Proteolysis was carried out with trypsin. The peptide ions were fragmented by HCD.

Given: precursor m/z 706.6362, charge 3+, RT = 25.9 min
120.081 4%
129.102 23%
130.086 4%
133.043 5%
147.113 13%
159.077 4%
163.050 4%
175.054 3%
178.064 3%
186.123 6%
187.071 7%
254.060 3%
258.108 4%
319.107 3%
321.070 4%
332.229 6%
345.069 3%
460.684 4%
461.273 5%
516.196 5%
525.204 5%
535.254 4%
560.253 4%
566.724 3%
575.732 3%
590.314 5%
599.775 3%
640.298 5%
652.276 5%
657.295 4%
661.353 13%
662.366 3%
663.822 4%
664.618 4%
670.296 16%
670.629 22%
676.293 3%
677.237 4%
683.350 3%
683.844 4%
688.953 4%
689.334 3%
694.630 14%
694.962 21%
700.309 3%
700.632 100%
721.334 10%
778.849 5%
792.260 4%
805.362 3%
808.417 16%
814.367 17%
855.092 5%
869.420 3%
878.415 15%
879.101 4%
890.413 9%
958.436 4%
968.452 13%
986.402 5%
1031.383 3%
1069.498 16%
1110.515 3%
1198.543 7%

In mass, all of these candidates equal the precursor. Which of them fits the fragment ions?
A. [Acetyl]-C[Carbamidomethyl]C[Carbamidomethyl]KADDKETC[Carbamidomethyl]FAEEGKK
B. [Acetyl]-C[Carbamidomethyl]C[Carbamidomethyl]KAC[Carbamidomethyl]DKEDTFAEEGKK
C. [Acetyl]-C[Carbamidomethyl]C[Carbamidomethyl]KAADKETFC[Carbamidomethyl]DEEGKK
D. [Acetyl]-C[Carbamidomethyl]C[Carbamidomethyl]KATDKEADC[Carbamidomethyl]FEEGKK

(A)
Count the b and y ions that match: 23 for A, 11 for B, 9 for C and 9 for D.

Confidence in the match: 99%
Peak identities: 120.081 immonium F, 129.102 y1-H2O, 130.086 y1-NH3, 133.043 immonium C(cam), 147.113 y1, 159.077 internal-AD-CO, 175.054 a1, 186.123 internal-GK, 187.071 internal-AD, 332.229 y3, 345.069 b2-H2O, 460.684 b7++, 461.273 y4, 516.196 b8-H2O++, 525.204 b8++, 535.254 y9++, 566.724 b9-H2O++, 575.732 b9++, 590.314 y5, 599.775 y10++, 661.353 y6, 663.822 y11++, 677.237 b5, 700.632 precursor-H2O+++, 721.334 y12++, 778.849 y13++, 792.260 b6, 805.362 y14-H2O++, 808.417 y7, 814.367 y14++, 878.415 y15++, 958.436 y16++, 968.452 y8, 986.402 b16++, 1069.498 y9, 1198.543 y10